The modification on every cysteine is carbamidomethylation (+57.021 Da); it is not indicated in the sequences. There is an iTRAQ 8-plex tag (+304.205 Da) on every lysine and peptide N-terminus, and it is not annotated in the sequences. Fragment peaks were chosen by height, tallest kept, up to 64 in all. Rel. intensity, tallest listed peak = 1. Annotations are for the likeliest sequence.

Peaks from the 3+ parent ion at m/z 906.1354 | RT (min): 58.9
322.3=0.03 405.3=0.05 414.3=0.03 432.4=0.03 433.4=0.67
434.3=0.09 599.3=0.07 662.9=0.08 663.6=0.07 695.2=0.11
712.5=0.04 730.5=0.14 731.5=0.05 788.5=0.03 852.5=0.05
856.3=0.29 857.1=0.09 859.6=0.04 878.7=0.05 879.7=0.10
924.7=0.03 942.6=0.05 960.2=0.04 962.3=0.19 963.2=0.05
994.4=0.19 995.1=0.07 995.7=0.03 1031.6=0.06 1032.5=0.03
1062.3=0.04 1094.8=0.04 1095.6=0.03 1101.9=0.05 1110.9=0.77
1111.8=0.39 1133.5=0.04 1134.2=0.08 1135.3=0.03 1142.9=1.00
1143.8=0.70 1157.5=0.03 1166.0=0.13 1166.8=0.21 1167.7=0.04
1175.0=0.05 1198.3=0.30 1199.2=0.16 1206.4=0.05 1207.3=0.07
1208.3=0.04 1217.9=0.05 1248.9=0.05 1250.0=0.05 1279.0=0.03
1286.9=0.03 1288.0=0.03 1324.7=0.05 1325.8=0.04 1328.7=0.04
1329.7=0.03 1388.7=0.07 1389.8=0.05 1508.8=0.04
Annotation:
* 1388.7 = y11
* 695.2 = y11^2
* 994.4 = y17^2
* 1142.9 = y20^2 +PTV
* 433.4 = b1 +Q
* 730.5 = b4 +PTV
* 942.6 = b6 +PD
* 1328.7 = b10
* 852.5 = y6-NH3
* 712.5 = b4-H2O
* 1110.9 = b18-H2O^2
* 405.3 = a1
* 434.3 = b1+i
* 731.5 = b4+i
* 1329.7 = b10+i
* 1389.8 = y11+i
Possible identities:
#1 QPTVPDSLADYITAAYVEM[+15.9949]RR (0.90)
PTMs: oxidation on M19 | Theoretical neutral mass: 2715.3845 Da | Intensity explained: 44% | Backbone bonds with an ion: 4 of 20

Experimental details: In terms of species, the sample is from Rattus rattus. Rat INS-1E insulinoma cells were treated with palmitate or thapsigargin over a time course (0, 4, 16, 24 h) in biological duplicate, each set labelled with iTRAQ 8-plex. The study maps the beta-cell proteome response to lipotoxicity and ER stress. Recorded for this sample: material: INS-1E insulinoma cells; strain: INS-1E. The proteins had been digested by trypsin. Note that the data were acquired on LTQ Orbitrap Velos with CID fragmentation. Fragment tolerance: 0.5 m/z.